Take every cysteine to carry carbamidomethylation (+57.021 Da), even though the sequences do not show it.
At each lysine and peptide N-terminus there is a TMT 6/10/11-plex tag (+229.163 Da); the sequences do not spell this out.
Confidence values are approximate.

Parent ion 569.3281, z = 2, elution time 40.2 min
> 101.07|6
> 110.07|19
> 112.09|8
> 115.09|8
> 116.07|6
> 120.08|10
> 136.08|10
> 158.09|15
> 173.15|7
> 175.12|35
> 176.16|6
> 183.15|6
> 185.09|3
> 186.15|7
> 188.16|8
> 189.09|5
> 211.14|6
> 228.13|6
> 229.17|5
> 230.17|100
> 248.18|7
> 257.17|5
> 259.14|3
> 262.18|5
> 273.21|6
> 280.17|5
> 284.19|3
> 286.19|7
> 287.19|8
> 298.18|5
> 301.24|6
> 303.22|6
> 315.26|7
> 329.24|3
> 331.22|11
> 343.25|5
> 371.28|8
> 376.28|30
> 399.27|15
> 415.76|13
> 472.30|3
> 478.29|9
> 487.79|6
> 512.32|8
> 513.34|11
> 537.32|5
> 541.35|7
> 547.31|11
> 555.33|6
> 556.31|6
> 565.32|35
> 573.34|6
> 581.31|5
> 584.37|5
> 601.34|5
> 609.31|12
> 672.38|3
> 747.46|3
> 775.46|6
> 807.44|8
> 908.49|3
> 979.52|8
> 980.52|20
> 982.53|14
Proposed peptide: TFSPLSTR
Estimated confidence: 98%
Other contenders: n/a
Modified residues: only the fixed ones
Error: +2.1 ppm
Matched intensity: 45%
Backbone bonds with an ion: 5 of 7
Taxon: Mus musculus
Residues whose order the peaks leave open: P4-L5, S6-T7
Annotated peaks:
- y1, 175.12
- y5, 573.34
- y7, 807.44
- b1, 331.22
- b2, 478.29
- b3, 565.32
- b5, 775.46
- y1-NH3, 158.09
- y2-NH3, 259.14
- y5-NH3, 556.31
- b3-H2O, 547.31
- a1, 303.22
- a3, 537.32
- a5, 747.46
- internal-SPL-H2O, 280.17
- internal-SPL, 298.18
- imm. R-NH3, 112.09
- imm. F, 120.08
- intact tag, 230.17

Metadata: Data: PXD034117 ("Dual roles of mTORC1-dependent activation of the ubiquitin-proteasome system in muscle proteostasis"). Source organism: Mus musculus. Digestion enzyme: trypsin. Measured on Q Exactive HF.